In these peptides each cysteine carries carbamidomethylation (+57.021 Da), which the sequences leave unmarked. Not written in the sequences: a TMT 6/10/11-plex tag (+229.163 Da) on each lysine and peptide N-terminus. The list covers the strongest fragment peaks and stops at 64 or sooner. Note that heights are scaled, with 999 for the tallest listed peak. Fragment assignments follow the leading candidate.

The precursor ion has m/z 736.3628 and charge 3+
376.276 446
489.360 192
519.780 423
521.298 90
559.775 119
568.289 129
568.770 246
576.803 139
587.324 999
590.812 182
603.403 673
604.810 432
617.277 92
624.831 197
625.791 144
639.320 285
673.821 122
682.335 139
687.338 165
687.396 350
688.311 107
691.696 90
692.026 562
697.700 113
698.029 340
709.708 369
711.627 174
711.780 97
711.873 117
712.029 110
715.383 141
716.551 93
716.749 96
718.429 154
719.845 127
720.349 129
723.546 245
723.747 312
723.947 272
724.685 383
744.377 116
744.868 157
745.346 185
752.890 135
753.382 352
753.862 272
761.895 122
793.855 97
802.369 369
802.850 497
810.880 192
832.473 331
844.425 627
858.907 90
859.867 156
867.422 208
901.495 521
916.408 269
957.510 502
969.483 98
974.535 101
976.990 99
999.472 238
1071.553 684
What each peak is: 376.276: y1 +K, 489.360: y2 +I, 603.403: y3 +N, 718.429: y4 +D, 832.473: y5 +N, 999.472: y6 +S[Phospho], 568.770: y7++ +H, 625.791: y8++ +N, 682.335: y9++ +I, 810.880: y11++ +QE, 587.324: b3 +EID, 715.383: b4 +Q, 844.425: b5 +E, 957.510: b6 +I, 1071.553: b7 +N, 604.810: b8++ +H, 688.311: b9++ +S[Phospho], 802.850: b11++ +ND, 859.867: b12++ +N, 916.408: b13++ +I, 901.495: y6-H3PO4, 519.780: y7-H3PO4++, 576.803: y8-H3PO4++, 617.277: y8-NH3++, 673.821: y9-NH3++, 761.895: y11-H3PO4++, 802.369: y11-NH3++, 639.320: b9-H3PO4++, 753.862: b11-H3PO4++, 867.422: b13-H3PO4++
Peptide: EIDQEINHS[Phospho]NDNIK
Est. probability: 0.99
Chemical formula: C84[13C]8H150N23[15N]2O35P
Monoisotopic mass: 2206.0673 Da
Mass error: -0.3 ppm
Matched intensity: 61%
Source protein: Putative E3 ubiquitin-protein ligase protein PFF1365c (PFF1365c, C6KTB7)
Organism: Plasmodium falciparum
Residues whose order the peaks leave open: E1-D3

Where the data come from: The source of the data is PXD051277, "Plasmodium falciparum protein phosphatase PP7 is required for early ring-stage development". Taxon: Plasmodium falciparum 3D7. Sample conditions: strain: 3D7 DiCre PP7-HA:loxP; material: schizonts (saponin-lysed parasite pellet); medium: RPMI 1640 with Albumax II in human erythrocytes; extract: SMOAC phosphopeptide enrichment, basic reversed-phase fractionation; tmt channels: vehicle (DMSO) vs rapamycin-induced PP7 disruption, 5 each; fraction: fraction 4. Protein cleavage by trypsin. Peptides were fragmented with CID and the spectra were recorded on Orbitrap Eclipse.